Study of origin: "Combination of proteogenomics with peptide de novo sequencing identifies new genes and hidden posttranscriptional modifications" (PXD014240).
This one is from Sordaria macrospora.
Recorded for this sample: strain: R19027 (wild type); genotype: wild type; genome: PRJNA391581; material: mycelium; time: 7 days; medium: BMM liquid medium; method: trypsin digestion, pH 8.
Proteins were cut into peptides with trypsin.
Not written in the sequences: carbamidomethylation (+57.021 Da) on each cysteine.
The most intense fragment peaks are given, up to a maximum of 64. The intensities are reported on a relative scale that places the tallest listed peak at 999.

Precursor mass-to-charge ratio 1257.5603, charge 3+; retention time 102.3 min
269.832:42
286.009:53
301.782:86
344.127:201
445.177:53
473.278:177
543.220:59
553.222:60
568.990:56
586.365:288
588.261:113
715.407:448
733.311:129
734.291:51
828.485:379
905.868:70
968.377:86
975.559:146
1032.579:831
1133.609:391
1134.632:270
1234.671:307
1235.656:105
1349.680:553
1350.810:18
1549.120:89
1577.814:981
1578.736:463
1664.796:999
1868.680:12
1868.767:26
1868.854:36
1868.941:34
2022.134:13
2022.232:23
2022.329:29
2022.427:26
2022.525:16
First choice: SDASNLYSEADASM(ox)DSLEGFSPMDTTGFIEINAIR [high]
Chemical formula: C159H244N40O62S2; Explained intensity: 65%; Bond coverage: 12 of 34; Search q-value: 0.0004; Source protein: Argininosuccinate synthase (SMACR_05724, A0A8S9A3T6); Taxon: Sordaria macrospora; Neutral mass: 3769.659 Da
Assignments:
- 1577.814: y14
- 1032.579: y9
- 1349.680: y12
- 715.407: y6
- 1133.609: y10
- 828.485: y7
- 1234.671: y11
- 586.365: y5
- 344.127: int. PMD
- 473.278: y4
- 975.559: y8
- 733.311: b7-18
- 588.261: b6
- 734.291: b7-17
- 1868.941: y17